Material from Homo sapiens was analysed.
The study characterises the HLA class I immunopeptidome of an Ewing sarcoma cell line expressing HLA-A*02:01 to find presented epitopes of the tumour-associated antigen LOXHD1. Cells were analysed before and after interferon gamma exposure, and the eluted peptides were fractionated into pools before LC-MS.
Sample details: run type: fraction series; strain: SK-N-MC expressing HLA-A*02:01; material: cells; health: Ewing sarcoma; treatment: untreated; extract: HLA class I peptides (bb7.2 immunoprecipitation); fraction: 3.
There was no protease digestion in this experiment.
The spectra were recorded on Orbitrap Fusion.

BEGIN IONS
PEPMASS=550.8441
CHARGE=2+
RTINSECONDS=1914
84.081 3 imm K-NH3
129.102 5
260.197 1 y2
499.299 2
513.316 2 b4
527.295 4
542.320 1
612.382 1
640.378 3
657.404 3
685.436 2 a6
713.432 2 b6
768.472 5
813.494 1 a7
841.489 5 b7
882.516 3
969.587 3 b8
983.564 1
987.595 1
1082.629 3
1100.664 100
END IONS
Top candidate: RIKDTVQKL
Posterior probability: 0.90
Runners-up: RDVKLTAGLK (0.05)
Modifications: none
Formula: C48H89N15O14
Monoisotopic mass: 1099.6713 Da
Precursor mass error: +2.1 ppm
Explained intensity: 13%
Bond coverage: 4 of 8
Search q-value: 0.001
Residues the ladder does not order: R1-D4, T5-V6
Probable second peptide in the scan: RLQEIKNTV, 2+, precursor 550.83. Ions: 527.295 -> b4, 640.378 -> b5, 768.472 -> b6, 882.516 -> b7, 983.564 -> b8